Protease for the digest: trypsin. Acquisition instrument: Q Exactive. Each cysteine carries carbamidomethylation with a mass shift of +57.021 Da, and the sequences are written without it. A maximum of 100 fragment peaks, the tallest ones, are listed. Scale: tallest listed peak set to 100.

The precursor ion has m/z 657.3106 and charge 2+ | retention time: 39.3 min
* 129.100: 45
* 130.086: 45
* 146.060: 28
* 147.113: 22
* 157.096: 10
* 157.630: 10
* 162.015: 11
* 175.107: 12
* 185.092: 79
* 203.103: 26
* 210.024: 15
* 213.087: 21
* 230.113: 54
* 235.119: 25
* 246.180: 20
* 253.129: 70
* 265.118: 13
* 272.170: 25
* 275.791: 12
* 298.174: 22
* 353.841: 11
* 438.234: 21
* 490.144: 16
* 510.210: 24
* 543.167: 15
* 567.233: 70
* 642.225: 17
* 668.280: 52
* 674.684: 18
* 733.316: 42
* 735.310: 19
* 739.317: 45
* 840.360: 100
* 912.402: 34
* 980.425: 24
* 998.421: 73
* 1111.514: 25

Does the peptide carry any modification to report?
No modifications to list.

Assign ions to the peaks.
[(253.13, "y2 +PH"), (510.21, "y4 +PC"), (567.23, "y5 +G"), (668.28, "y6 +T"), (739.32, "y7 +A"), (840.36, "y8 +T"), (998.42, "y10 +SA"), (1111.51, "y11 +L"), (203.10, "b2 +TT"), (235.12, "y2-H2O"), (980.43, "y10-H2O"), (185.09, "b2-H2O"), (298.17, "b3-H2O"), (175.11, "a2"), (230.11, "int(ATG)")]

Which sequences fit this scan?
TTLSATATGPCPH
Confidence: 0.99